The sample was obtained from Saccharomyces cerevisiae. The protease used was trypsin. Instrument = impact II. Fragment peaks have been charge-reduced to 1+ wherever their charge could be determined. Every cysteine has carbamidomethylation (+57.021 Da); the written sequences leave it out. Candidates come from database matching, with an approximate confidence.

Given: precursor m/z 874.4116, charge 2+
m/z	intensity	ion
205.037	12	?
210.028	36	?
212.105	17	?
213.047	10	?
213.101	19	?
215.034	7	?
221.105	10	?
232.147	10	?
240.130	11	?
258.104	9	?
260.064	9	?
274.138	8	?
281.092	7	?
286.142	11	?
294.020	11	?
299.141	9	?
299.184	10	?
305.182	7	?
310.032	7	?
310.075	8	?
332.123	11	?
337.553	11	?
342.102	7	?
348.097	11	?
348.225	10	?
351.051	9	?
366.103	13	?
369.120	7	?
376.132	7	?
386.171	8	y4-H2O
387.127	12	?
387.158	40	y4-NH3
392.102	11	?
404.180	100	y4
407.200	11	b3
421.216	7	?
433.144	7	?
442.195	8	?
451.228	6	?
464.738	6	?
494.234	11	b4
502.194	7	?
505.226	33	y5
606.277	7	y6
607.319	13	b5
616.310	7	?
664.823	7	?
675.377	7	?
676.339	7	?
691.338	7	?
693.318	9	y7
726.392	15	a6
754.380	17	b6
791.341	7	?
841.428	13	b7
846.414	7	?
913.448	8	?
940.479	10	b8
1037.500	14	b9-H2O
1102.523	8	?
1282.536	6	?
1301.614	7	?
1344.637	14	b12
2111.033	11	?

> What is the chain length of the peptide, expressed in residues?
Peptide length = 16 residues.

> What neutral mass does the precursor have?
Neutral mass = 2 × (m/z − 1.00728) = 1746.809 Da.

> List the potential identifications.
RYSSLFSVDSTTPNSS - 0.99

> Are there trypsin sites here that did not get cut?
The enzyme failed to cut after R1, giving a count of 1.

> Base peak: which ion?
It is y4 at m/z 404.180: the last 4 residues (PNSS), charge 1+.